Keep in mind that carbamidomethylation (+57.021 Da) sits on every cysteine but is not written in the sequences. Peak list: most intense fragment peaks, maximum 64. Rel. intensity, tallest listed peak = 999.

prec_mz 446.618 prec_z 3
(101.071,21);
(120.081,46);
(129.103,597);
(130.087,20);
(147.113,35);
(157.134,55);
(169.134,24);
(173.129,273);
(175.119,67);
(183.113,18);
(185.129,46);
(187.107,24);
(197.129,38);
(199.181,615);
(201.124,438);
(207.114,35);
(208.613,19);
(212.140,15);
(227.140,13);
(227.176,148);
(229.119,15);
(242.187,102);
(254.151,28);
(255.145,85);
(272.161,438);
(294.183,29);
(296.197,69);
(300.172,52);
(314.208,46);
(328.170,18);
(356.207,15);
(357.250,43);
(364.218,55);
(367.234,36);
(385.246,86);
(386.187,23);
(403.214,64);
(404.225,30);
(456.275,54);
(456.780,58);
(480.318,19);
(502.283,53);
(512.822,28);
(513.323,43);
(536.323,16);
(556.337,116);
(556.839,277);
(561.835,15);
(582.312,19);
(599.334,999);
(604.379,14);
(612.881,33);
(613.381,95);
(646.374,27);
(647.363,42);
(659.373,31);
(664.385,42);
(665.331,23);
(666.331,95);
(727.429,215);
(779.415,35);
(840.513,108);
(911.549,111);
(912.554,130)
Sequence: LLSLALKPVMPR (prob. 0.99)
Mods: none; Formula: C62H112N16O14S; Intensity explained: 71%; Bonds covered: 10 of 11; Precursor neutral mass: 1336.832 Da; Residues the ladder does not order: M10-P11
Fragment matches:
(101.071,21) (?);
(120.081,46) (?);
(129.103,597) (?);
(130.087,20) (?);
(147.113,35) (?);
(157.134,55) (LA-CO internal);
(169.134,24) (PV-CO internal);
(173.129,273) (LS-CO internal);
(175.119,67) (y1);
(183.113,18) (LS-H2O internal);
(185.129,46) (LA internal);
(187.107,24) (?);
(197.129,38) (PV internal);
(199.181,615) (a2);
(201.124,438) (LS internal);
(207.114,35) (?);
(208.613,19) (?);
(212.140,15) (?);
(227.140,13) (?);
(227.176,148) (b2);
(229.119,15) (?);
(242.187,102) (LK internal);
(254.151,28) (SLA-H2O internal);
(255.145,85) (y2-NH3);
(272.161,438) (SLA internal);
(294.183,29) (?);
(296.197,69) (b3-H2O);
(300.172,52) (y5++);
(314.208,46) (b3);
(328.170,18) (PVM internal);
(356.207,15) (?);
(357.250,43) (?);
(364.218,55) (y6++);
(367.234,36) (?);
(385.246,86) (LSLA internal);
(386.187,23) (y3-NH3);
(403.214,64) (y3);
(404.225,30) (?);
(456.275,54) (y8++);
(456.780,58) (y8++ M+1);
(480.318,19) (b5-H2O);
(502.283,53) (y4);
(512.822,28) (y9++);
(513.323,43) (?);
(536.323,16) (?);
(556.337,116) (y10++);
(556.839,277) (?);
(561.835,15) (?);
(582.312,19) (y5-NH3);
(599.334,999) (y5);
(604.379,14) (?);
(612.881,33) (y11++);
(613.381,95) (?);
(646.374,27) (?);
(647.363,42) (?);
(659.373,31) (?);
(664.385,42) (?);
(665.331,23) (?);
(666.331,95) (?);
(727.429,215) (y6);
(779.415,35) (?);
(840.513,108) (y7);
(911.549,111) (y8);
(912.554,130) (?)

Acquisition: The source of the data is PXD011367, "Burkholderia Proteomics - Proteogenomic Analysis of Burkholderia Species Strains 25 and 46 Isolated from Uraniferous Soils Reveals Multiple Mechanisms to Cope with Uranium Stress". Organism of origin: Burkholderia sp. H5.7(2011). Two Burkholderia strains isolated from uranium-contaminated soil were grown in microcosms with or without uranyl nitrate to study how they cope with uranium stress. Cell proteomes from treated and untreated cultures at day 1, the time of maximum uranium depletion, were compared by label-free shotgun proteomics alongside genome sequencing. Sample details: strain: SRS-46; genome: SAMN08567954; material: cells; treatment: untreated (no uranium); dose: 0 µM uranium; time: 1 day; medium: 4 M medium with 0.04% yeast extract. Proteins were proteolysed with trypsin. MS used: Q Exactive.